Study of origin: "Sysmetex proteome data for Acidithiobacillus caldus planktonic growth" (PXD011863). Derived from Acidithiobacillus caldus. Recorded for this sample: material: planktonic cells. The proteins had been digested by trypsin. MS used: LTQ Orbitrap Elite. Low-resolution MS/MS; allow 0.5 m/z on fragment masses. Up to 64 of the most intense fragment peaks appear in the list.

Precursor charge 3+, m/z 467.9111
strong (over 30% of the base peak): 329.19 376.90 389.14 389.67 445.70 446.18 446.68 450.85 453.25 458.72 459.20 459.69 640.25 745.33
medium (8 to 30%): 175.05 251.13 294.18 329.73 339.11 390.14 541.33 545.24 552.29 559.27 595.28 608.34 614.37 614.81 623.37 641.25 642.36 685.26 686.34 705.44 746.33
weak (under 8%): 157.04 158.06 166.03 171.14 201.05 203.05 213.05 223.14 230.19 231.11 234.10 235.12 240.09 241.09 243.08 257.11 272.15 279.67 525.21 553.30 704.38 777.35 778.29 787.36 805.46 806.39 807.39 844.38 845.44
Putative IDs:
#1 TGDREGEVVQRR [0.98]
Calculated monoisotopic mass: 1400.7120 Da | Error: -0.4 ppm | Matched intensity: 25% | Bonds covered: 6 of 11 | Species: Acidithiobacillus caldus | Neutral mass: 1400.711 Da
Peak assignments: 175.05 y1 | 459.20 y3 | 230.19 y3^2 | 329.19 y5^2 | 376.90 y9^3 | 559.27 b5 | 745.33 b7 | 844.38 b8 | 614.37 b11^2 | 541.33 b5-H2O or y4-NH3 | 746.33 b7 isotope